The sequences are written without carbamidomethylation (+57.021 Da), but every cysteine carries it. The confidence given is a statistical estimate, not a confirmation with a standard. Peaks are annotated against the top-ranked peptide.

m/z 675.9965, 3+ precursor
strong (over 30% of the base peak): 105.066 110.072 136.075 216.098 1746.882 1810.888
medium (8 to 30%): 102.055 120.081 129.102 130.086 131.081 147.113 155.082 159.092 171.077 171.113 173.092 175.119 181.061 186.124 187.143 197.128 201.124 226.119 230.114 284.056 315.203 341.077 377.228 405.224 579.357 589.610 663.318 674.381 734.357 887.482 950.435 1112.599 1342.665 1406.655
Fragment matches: [(102.055, "immonium E"), (110.072, "immonium H"), (159.092, "immonium W"), (175.119, "y1"), (216.098, "b2"), (405.224, "int PGLH"), (663.318, "y5"), (734.357, "y6"), (950.435, "y8"), (1342.665, "y12-CH4SO"), (1746.882, "y16-CH4SO"), (1810.888, "y16")]
Best match: SQPGLHPVLM(ox)SEASWNTR - 90%
PTMs: oxidation on M10 | Calculated monoisotopic mass: 2024.9738 Da | Backbone bonds with an ion: 5 of 17 | Protein match: Actin-like protein 6A (actl6a, A0A8M2BD91) | Location: 113-130 | Observed mass: 2024.968 Da | Order taken from the database: S1-Q2, P3-M10, S11-E12, S14-T17

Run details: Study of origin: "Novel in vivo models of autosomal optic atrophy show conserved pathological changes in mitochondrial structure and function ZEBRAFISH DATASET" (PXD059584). The sample was prepared from Danio rerio. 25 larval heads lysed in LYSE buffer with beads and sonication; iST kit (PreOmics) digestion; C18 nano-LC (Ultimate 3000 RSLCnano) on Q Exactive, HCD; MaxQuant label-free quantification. Sample details: material: larval heads. The sample was digested using trypsin. MS instrument: Q Exactive. These are deconvoluted peaks, so an ion of higher charge, the precursor included, can appear at its 1+ m/z.